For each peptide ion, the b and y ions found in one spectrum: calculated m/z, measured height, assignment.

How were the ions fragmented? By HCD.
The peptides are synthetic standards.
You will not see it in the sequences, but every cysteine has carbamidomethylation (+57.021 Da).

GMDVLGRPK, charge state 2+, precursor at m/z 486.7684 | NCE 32
570.372;100.0 <y_5>
304.096;70.7 <b_3>
457.288;68.4 <y_4>
784.468;65.3 <y_7>
147.113;62.1 <y_1>
669.441;30.7 <y_6>
189.069;27.9 <b_2>
244.166;16.3 <y_2>
403.165;11.1 <b_4>
392.737;8.6 <y_7^2>
285.690;3.4 <y_5^2>

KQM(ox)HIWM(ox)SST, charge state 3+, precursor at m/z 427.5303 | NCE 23
494.231;100.0 <b_7^2>
120.066;92.2 <y_1>
537.747;86.1 <b_8^2>
581.263;36.1 <b_9^2>
541.255;23.8 <b_4>
420.713;21.1 <b_6^2>
654.339;11.9 <b_5>
327.673;9.9 <b_5^2>
207.098;9.8 <y_2>
271.131;6.7 <b_4^2>
840.419;4.9 <b_6>
257.161;1.3 <b_2>

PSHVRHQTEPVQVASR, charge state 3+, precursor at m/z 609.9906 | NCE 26
536.768;100.0 <b_9^2>
756.436;75.9 <y_7>
378.722;37.1 <y_7^2>
753.910;35.5 <y_13^2>
472.246;35.4 <b_8^2>
421.723;25.5 <b_7^2>
865.956;22.9 <y_15^2>
704.376;19.3 <y_12^2>
560.315;17.2 <y_5>
634.828;16.9 <b_11^2>
885.479;13.0 <y_8>
1072.528;11.4 <b_9>
432.257;10.2 <y_4>
714.379;9.8 <b_6>
986.527;8.8 <y_9>
698.858;8.3 <b_12^2>
175.119;6.5 <y_1>
185.092;5.7 <b_2>

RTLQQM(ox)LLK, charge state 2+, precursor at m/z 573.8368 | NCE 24
1000.561;100.0 <b_8>
387.700;94.0 <b_6^2>
887.477;89.7 <b_7>
147.113;57.8 <y_1>
444.242;42.1 <b_7^2>
260.197;39.2 <y_2>
774.393;36.5 <b_6>
499.299;25.4 <b_4>
500.784;17.8 <b_8^2>
373.281;15.7 <y_3>
648.375;10.3 <y_5>
627.357;10.1 <b_5>

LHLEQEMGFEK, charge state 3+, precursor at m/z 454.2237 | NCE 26
480.245;100.0 <y_4>
611.286;47.1 <y_5>
750.378;41.0 <b_6>
621.336;25.4 <b_5>
251.150;20.4 <b_2>
493.277;20.3 <b_4>
364.234;17.5 <b_3>
276.155;12.8 <y_2>
740.328;12.1 <y_6>
423.224;10.5 <y_3>
147.113;8.1 <y_1>
306.147;7.5 <y_5^2>
311.171;5.7 <b_5^2>
375.693;4.3 <b_6^2>
240.626;1.9 <y_4^2>
247.142;1.5 <b_4^2>
212.116;0.9 <y_3^2>
624.290;0.7 <y_10^2>
938.440;0.6 <b_8>

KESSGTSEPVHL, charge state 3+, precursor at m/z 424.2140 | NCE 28
465.282;100.0 <y_4>
269.161;51.1 <y_2>
233.145;31.6 <y_4^2>
681.357;18.6 <y_6>
489.230;17.9 <b_5>
590.278;16.9 <b_6>
677.310;12.5 <b_7>
594.325;10.0 <y_5>
368.229;7.7 <y_3>
132.102;3.4 <y_1>
806.353;3.4 <b_8>
432.209;3.2 <b_4>
345.177;2.7 <b_3>
341.182;2.6 <y_6^2>
258.145;2.1 <b_2>
295.643;1.6 <b_6^2>
391.706;1.1 <y_7^2>
297.666;0.4 <y_5^2>